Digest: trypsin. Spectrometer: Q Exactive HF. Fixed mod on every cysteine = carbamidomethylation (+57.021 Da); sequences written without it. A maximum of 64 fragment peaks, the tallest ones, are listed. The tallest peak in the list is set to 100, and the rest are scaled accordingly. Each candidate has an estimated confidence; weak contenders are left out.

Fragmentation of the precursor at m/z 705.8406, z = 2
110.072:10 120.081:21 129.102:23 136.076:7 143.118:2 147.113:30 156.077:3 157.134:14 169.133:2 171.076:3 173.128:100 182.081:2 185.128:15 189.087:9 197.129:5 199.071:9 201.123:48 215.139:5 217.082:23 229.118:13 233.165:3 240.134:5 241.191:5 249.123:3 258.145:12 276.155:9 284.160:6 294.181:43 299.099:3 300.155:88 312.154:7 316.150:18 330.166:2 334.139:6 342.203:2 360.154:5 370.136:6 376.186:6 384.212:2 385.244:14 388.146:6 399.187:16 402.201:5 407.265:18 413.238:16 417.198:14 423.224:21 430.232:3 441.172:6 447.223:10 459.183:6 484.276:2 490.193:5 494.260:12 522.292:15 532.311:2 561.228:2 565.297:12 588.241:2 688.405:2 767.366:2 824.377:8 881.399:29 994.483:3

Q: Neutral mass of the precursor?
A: By the relation M = (m/z − 1.00728) × 2, M is 1409.667 Da.

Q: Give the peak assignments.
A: a_2 173.13, b_2 201.12, y_1 147.11, y_9 881.40, y_1-H2O 129.10, int. DT 217.08, imm. F 120.08, y_3 423.22, b_3 316.15, b_4-H2O 399.19, b_4 417.20, int. LD 229.12, y_5 565.30, y_2-H2O 258.15, y_4 494.26, int. DT-H2O 199.07, y_2 276.16, int. DT-CO 189.09, y_8 824.38, int. LDT-H2O 312.15, int. TI-H2O 197.13, int. TI 215.14, y_10 994.48, int. LDT 330.17

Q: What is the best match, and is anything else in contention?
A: SLDTIGGSDAAFEK
Match probability: 99%

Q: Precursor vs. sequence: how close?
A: Theory gives m/z 705.8410; the error is then -0.6 ppm.

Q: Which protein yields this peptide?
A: DNA-directed RNA polymerase II subunit RPB1 (RPO21, P04050), residues 882 to 895.